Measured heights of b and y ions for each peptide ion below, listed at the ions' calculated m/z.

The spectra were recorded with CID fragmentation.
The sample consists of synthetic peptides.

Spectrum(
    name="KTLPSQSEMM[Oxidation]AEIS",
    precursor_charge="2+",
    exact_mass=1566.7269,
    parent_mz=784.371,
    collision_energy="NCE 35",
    peaks=[
    (343.234, 9, "b3"),
    (419.214, 1, "y4"),
    (436.230, 4, "b8(2+)"),
    (566.249, 4, "y5"),
    (610.786, 6, "b11(2+)"),
    (655.377, 5, "b6"),
    (675.307, 55, "b12(2+)"),
    (697.290, 4, "y6"),
    (731.849, 100, "b13(2+)"),
    (871.452, 6, "b8"),
    (1002.492, 5, "b9"),
    (1149.528, 5, "b10"),
    (1220.565, 5, "b11"),
    (1225.508, 17, "y11"),
    (1338.592, 1, "y12"),
    (1349.608, 13, "b12")
]
)

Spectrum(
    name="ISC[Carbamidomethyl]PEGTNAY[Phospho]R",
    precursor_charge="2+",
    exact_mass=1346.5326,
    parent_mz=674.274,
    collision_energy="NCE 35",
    peaks=[
    (352.642, 2, "y5(2+)"),
    (361.154, 8, "b3"),
    (418.149, 5, "y2"),
    (445.674, 3, "y7(2+)"),
    (458.207, 2, "b4"),
    (489.186, 4, "y3"),
    (494.200, 10, "y8(2+)"),
    (574.216, 100, "y9(2+)"),
    (587.249, 8, "b5"),
    (603.229, 9, "y4"),
    (617.732, 16, "y10(2+)"),
    (644.271, 13, "b6"),
    (704.276, 3, "y5"),
    (745.319, 2, "b7"),
    (761.298, 14, "y6"),
    (859.361, 2, "b8"),
    (890.340, 3, "y7"),
    (930.399, 2, "b9"),
    (987.393, 78, "y8"),
    (1147.424, 2, "y9"),
    (1173.428, 5, "b10")
]
)

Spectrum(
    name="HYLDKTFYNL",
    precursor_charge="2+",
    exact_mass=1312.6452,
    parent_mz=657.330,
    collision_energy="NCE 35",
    peaks=[
    (246.145, 7, "y2"),
    (301.130, 78, "b2"),
    (409.208, 7, "y3"),
    (414.214, 9, "b3"),
    (453.229, 2, "b7(2+)"),
    (507.269, 1, "y8(2+)"),
    (529.241, 27, "b4"),
    (534.761, 19, "b8(2+)"),
    (556.277, 4, "y4"),
    (588.800, 2, "y9(2+)"),
    (591.783, 33, "b9(2+)"),
    (758.383, 4, "b6"),
    (785.419, 13, "y6"),
    (900.446, 26, "y7"),
    (905.452, 16, "b7"),
    (1013.530, 100, "y8"),
    (1068.515, 24, "b8"),
    (1176.594, 36, "y9")
]
)

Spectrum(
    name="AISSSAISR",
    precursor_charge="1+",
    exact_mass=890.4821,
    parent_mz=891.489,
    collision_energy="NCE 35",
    peaks=[
    (262.151, 6, "y2"),
    (272.160, 8, "b3"),
    (359.193, 10, "b4"),
    (375.235, 12, "y3"),
    (446.272, 60, "y4"),
    (517.262, 100, "b6"),
    (533.304, 36, "y5"),
    (620.336, 55, "y6"),
    (630.346, 44, "b7"),
    (707.368, 39, "y7"),
    (717.378, 22, "b8"),
    (820.452, 24, "y8")
]
)